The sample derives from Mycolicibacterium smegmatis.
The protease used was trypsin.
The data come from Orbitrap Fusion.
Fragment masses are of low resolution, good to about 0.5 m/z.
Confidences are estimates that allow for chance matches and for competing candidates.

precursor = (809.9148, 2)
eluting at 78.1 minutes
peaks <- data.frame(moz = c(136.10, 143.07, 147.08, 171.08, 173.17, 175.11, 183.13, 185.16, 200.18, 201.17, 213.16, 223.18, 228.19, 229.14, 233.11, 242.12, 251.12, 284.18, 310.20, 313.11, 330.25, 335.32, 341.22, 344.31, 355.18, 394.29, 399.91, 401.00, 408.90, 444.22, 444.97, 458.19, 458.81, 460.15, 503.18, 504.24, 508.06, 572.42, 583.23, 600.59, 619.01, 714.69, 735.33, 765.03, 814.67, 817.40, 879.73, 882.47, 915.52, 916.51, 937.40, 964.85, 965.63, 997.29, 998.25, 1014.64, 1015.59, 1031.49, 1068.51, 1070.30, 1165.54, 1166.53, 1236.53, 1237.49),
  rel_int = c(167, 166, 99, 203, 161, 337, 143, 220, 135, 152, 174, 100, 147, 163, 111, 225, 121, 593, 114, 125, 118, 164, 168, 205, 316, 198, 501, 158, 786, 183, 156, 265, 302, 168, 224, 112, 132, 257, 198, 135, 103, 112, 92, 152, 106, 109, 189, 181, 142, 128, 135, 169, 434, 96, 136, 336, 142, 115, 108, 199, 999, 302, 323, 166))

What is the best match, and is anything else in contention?
GILVAPGEFYGPAGDR
Est. probability: 99%

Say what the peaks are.
136.10 imm Y, 143.07 a2, 171.08 b2, 175.11 y1, 284.18 b3, 355.18 a4, 583.23 y11(2+), 619.01 y12(2+), 735.33 y7, 882.47 y8, 1068.51 y10, 1165.54 y11, 1166.53 y11 M+1, 1236.53 y12, 1237.49 y12 M+1

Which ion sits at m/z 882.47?
m/z 882.47 is y8: the last 8 residues (FYGPAGDR), charge 1+.

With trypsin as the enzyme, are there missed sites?
No.

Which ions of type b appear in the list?
b2 and b3.

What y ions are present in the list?
y1, y7, y8, y10, y11 and y12.